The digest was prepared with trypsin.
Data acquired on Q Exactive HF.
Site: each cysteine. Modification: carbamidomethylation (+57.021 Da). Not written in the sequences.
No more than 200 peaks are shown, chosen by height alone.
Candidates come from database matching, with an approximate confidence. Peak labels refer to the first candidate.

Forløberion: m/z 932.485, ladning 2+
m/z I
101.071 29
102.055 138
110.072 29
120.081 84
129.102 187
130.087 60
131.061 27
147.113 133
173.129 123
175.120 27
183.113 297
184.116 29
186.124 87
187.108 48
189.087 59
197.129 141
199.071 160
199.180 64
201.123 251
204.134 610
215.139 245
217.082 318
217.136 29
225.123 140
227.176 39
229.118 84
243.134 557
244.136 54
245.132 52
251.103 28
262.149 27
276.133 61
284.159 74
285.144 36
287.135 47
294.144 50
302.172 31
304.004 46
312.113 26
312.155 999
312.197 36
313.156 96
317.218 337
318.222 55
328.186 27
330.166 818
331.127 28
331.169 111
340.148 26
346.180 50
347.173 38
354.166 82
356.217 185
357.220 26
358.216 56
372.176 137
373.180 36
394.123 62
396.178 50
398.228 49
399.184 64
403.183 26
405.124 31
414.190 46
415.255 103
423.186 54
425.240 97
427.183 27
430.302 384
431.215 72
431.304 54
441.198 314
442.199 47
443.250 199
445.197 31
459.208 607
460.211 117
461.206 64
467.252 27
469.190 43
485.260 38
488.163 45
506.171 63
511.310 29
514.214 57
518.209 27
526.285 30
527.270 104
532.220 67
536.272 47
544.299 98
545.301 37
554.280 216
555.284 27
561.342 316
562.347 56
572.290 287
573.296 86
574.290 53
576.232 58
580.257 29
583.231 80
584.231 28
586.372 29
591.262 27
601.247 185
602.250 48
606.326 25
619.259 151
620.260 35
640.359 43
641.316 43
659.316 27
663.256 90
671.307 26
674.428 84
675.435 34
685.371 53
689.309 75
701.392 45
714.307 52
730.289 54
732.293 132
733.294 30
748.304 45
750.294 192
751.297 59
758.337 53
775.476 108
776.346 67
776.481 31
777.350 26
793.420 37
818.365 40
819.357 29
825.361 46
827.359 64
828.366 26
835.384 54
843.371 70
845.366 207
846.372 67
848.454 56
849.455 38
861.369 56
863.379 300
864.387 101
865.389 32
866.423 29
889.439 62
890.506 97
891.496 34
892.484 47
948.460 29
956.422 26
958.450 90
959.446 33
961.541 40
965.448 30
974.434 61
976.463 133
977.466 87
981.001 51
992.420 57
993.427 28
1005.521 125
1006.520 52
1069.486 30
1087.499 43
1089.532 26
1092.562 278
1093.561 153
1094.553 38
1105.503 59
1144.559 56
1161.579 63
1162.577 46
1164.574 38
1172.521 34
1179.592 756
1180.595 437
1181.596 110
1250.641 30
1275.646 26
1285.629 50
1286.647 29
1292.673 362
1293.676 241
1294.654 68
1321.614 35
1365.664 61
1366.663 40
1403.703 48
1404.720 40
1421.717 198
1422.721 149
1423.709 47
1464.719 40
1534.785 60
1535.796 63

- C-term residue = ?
  Lysine, i.e. K.

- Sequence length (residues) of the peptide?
  17 residues.

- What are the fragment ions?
  312.155 → b3-H2O
330.166 → b3
1179.592 → y11
204.134 → y2
459.208 → internal-SELE
243.134 → internal-EL
1180.595 → y11 M+1
430.302 → y4
1292.673 → y12
317.218 → y3
217.082 → internal-SE
561.342 → y5
183.113 → b2-H2O
572.290 → b5
1092.562 → y10
201.123 → b2
215.139 → internal-TL
1293.676 → y12 M+1
554.280 → b5-H2O
443.250 → b4
1421.717 → y13
129.102 → y1-H2O
356.217 → internal-LEI
199.071 → internal-SE-H2O
1093.561 → y10 M+1
1422.721 → y13 M+1
197.129 → internal-TL-H2O
225.123 → internal-EL-H2O
102.055 → Imm-E
372.176 → internal-ELE
147.113 → y1
1005.521 → y9
173.129 → a2
460.211 → internal-SELE M+1
331.169 → b3 M+1
1181.596 → y11 M+2
775.476 → y7
415.255 → a4
544.299 → a5
890.506 → y8
425.240 → b4-H2O
313.156 → b3-H2O M+1
186.124 → y2-H2O
573.296 → b5 M+1
674.428 → y6
354.166 → internal-ELE-H2O
461.206 → internal-DTLM
199.180 → internal-LI-CO
1161.579 → y11-H2O
130.087 → y1-NH3
189.087 → internal-SE-CO
562.347 → y5 M+1
358.216 → internal-LML
318.222 → y3 M+1
431.304 → y4 M+1
244.136 → internal-EL M+1
685.371 → b6
245.132 → internal-LM
1006.520 → y9 M+1
346.180 → internal-TLM
1403.703 → y13-H2O
187.108 → y2-NH3
1162.577 → y11-H2O M+1
227.176 → internal-LI
485.260 → internal-ELEI
545.301 → a5 M+1
373.180 → internal-ELE M+1
1172.521 → b11-H2O
675.435 → y6 M+1
405.124 → internal-SSDD
776.481 → y7 M+1
302.172 → a3
184.116 → b2-H2O M+1
217.136 → internal-LM-CO
555.284 → b5-H2O M+1
1275.646 → y12-NH3
357.220 → internal-LEI M+1
403.183 → internal-ISSD

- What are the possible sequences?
  ISELEISSDDTLMLIGK
Confidence: 0.99